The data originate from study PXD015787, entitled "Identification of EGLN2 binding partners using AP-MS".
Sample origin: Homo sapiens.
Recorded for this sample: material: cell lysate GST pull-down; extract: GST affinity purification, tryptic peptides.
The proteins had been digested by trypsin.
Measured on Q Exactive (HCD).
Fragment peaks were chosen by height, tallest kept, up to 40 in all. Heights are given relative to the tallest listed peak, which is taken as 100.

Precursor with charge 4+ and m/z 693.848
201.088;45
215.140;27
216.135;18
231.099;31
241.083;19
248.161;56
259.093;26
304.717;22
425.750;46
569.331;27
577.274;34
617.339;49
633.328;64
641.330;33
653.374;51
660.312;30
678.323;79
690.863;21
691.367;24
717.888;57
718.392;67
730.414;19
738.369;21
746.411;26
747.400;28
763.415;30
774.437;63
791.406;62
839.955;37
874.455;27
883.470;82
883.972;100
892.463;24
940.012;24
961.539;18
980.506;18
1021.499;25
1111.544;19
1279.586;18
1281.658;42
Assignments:
- 248.161: y2
- 577.274: b4
- 641.330: y11^2
- 660.312: b5-H2O
- 678.323: b5
- 690.863: y12^2
- 691.367: y12^2+i
- 738.369: y6
- 747.400: y13^2
- 763.415: a6
- 791.406: b6
- 892.463: b7
- 980.506: y8
- 1021.499: b8
- 1111.544: y9
- 1279.586: b10
- 1281.658: y11
Candidate: (+57.02)-FRSETITEEELVGLMNKFVEDTK
Confidence: speculative, 35%
Lower-ranked matches: FRSE(+57.02)TITEEELVGLMNKFVEDTK, speculative, 30%